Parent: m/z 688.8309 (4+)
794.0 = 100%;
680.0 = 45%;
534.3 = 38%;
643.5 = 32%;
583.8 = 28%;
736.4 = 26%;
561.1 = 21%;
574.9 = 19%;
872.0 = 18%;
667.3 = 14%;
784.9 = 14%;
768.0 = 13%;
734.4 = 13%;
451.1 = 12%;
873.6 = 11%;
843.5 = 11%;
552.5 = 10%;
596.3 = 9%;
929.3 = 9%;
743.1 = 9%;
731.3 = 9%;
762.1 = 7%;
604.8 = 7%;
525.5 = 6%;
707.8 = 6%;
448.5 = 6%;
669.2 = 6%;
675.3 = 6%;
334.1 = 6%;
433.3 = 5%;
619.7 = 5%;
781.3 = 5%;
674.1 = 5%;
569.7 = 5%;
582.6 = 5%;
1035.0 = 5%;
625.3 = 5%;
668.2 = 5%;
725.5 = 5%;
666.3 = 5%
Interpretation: [TMTpro]-QYANDNGVDGEWTYDD[Dehydrated]ATK[TMTpro]
Assignment confidence: long shot, 30%
Not ruled out: [TMTpro]-QYANDNGVDGEWTYD[Dehydrated]DATK[TMTpro] [long shot, 30%]; [TMTpro]-QYANDNGVDGEWT[Dehydrated]YDDATK[TMTpro] [long shot, 15%]; [TMTpro]-QYANDNGVDGEWTYDDAT[Dehydrated]K[TMTpro] [long shot, 5%]
Positional isomers that this scan does not fully resolve.
Peak labels, taking the likeliest candidate:
794.0 = 100% y11++;
680.0 = 45% none;
534.3 = 38% b7++ or y2-H2O+;
643.5 = 32% y8++;
583.8 = 28% b8++;
736.4 = 26% y10++;
561.1 = 21% none;
574.9 = 19% none;
872.0 = 18% y13++;
667.3 = 14% b3+;
784.9 = 14% y11-H2O++;
768.0 = 13% none;
734.4 = 13% b11++;
451.1 = 12% y1+;
873.6 = 11% none;
843.5 = 11% y12++;
552.5 = 10% y2+;
596.3 = 9% b2+;
929.3 = 9% y14++;
743.1 = 9% none;
731.3 = 9% none;
762.1 = 7% none;
604.8 = 7% none;
525.5 = 6% none;
707.8 = 6% y9++;
448.5 = 6% none;
669.2 = 6% none;
675.3 = 6% none;
334.1 = 6% none;
433.3 = 5% none;
619.7 = 5% none;
781.3 = 5% b4+;
674.1 = 5% none;
569.7 = 5% none;
582.6 = 5% none;
1035.0 = 5% none;
625.3 = 5% none;
668.2 = 5% b3+ isotope;
725.5 = 5% b11-H2O++;
666.3 = 5% none

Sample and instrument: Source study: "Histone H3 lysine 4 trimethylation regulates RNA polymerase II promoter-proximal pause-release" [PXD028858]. The material is from Mus musculus. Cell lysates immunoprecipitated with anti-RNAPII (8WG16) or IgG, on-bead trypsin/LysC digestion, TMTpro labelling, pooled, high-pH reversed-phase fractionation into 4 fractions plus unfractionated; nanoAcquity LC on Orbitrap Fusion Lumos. Sample details: strain: E14 embryonic stem cells, DPY30-mAID; material: cells; extract: immunoprecipitate; mixed conditions: vehicle (DMSO) 0 h and auxin 8 h; anti-RNA polymerase II and IgG control pull-downs. Digestion protease: trypsin. Tandem mass spectra were obtained on Orbitrap Fusion Lumos by means of CID fragmentation. Fragments were measured at unit resolution, so match them within 0.5 m/z.